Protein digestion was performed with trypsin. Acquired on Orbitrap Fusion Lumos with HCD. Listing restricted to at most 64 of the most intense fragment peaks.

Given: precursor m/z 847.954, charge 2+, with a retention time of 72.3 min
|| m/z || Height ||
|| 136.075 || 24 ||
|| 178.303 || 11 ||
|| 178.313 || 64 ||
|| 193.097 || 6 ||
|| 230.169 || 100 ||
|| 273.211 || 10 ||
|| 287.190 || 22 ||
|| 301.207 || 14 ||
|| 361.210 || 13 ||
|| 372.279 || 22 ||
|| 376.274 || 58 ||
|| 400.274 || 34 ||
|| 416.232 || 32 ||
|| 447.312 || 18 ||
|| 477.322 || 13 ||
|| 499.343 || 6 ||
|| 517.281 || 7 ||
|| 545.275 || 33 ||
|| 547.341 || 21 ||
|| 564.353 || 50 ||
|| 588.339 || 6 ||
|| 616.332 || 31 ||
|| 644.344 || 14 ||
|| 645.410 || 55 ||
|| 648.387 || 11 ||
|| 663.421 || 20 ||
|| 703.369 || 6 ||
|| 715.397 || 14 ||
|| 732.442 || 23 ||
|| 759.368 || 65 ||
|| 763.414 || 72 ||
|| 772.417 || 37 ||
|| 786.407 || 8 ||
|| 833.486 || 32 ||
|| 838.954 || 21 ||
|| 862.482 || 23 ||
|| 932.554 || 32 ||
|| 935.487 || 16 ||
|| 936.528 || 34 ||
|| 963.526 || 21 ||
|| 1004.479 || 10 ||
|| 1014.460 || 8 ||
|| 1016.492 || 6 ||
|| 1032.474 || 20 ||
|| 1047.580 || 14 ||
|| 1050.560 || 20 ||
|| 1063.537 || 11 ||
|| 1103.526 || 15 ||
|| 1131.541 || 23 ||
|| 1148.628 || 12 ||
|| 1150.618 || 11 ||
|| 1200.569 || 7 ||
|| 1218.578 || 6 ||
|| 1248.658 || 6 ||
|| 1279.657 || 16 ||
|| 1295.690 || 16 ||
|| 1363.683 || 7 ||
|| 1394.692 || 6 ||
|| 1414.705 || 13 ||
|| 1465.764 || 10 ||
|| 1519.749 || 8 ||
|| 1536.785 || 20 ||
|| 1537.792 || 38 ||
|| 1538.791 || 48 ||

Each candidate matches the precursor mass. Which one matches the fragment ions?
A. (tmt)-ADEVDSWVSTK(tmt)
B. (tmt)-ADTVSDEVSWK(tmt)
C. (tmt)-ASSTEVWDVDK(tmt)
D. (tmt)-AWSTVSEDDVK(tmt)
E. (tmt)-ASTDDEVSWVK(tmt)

A: (tmt)-ADEVDSWVSTK(tmt).

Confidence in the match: 0.99
Fragment ions: {"intact tag": 230.169, "a1": 273.211, "b1": 301.207, "y1": 376.274, "b2": 416.232, "y2": 477.322, "a3": 517.281, "b3": 545.275, "y3": 564.353, "b4": 644.344, "y4-H2O": 645.410, "y4": 663.421, "b5": 759.368, "prec-H2O++": 838.954, "y6": 936.528, "a7": 1004.479, "b7-H2O": 1014.460, "b7": 1032.474, "b8": 1131.541, "y8": 1150.618, "b9-H2O": 1200.569, "b9": 1218.578, "y9": 1279.657, "y10": 1394.692}